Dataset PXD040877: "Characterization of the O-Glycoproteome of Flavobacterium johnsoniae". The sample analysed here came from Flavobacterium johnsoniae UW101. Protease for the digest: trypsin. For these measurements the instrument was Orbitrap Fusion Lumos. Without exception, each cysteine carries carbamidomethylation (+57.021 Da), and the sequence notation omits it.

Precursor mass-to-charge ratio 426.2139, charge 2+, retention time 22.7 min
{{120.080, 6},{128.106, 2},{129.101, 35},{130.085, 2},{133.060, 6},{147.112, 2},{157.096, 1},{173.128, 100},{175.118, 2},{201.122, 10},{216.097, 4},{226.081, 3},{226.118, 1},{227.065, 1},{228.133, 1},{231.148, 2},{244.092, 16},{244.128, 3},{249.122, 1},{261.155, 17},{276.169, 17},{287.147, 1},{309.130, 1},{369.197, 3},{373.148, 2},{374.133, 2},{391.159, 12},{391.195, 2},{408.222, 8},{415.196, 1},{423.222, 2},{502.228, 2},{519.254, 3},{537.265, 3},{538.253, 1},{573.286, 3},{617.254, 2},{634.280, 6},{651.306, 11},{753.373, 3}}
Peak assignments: y1 +N = 133.060; y2 +K = 261.155; y3 +F = 408.222; y4 +E = 537.265; y5 +N = 651.306; b2 +SL = 201.122; y2-NH3 = 244.128; y3-NH3 = 391.195; y4-H2O = 519.254; y5-NH3 = 634.280; a2 = 173.128; internal NE-CO = 216.097; internal NE-H2O = 226.081; internal LN = 228.133; internal NE = 244.092; internal FK = 276.169; internal NEF-H2O = 373.148; internal NEF = 391.159; imm(F) = 120.080
Best match: SLNEFKN
Estimated confidence: 0.99
Calculated monoisotopic mass: 850.4185 Da
Explained intensity: 77%
Cleavages seen: 5 of 6
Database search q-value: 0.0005
Protein: ornithine aminotransferase (Fjoh_4657, A5FAX1)
Residues: 411-417
Organism: Flavobacterium johnsoniae
Stretches of unproven order: S1-L2